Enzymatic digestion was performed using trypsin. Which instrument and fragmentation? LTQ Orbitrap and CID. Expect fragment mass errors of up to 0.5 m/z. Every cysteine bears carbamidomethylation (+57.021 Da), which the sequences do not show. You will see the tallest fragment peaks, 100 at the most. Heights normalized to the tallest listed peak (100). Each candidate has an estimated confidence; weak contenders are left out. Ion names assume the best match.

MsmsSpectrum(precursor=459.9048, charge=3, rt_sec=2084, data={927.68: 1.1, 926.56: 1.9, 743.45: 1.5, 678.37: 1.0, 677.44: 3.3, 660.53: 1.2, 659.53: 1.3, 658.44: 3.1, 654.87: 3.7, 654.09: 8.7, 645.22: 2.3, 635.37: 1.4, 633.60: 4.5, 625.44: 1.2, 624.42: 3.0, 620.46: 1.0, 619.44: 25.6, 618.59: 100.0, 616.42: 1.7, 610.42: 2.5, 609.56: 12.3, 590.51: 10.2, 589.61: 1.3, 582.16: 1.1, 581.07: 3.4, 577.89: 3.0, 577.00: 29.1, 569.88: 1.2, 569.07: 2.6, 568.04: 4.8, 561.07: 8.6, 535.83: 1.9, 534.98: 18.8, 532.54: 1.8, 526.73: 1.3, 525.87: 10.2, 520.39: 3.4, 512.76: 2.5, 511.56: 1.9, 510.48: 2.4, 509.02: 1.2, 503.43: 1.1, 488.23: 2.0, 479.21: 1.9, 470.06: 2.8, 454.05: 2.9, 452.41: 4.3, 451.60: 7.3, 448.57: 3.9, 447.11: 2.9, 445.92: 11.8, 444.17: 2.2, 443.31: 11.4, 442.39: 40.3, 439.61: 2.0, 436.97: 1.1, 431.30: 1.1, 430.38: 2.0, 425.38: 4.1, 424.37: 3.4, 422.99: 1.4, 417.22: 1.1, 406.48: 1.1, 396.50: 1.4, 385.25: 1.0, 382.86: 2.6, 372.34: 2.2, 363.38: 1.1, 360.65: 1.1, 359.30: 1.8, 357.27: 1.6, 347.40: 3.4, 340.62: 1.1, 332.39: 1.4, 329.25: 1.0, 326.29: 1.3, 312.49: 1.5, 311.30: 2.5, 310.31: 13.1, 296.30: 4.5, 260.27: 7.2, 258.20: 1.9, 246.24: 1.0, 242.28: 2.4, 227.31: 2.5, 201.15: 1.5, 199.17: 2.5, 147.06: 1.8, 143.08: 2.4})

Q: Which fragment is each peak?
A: y_10^2 = 618.59; b_10^2 = 534.98; y_2 = 310.31; y_10-H2O^2 = 609.56; y_7^2 = 445.92; b_10-H2O^2 = 525.87; y_11^2 = 654.09; y_9^2 = 561.07; y_3 = 425.38; b_2 = 143.08; y_8^2 = 510.48; b_7^2 = 372.34; b_5 = 488.23

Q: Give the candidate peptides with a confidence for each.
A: AADTEVRPLDYK [confident]

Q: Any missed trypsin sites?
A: Missed cleavages: none.

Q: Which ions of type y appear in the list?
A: y2, y3, y7, y8, y9, y10 and y11.

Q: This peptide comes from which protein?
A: Zinc finger ZZ-type and EF-hand domain-containing protein 1 (Zzef1, Q5SSH7), residues 2001 to 2012.

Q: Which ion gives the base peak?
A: m/z 618.59 is identified as y_10^2, representing the last 10 residues (DTEVRPLDYK), charge 2+.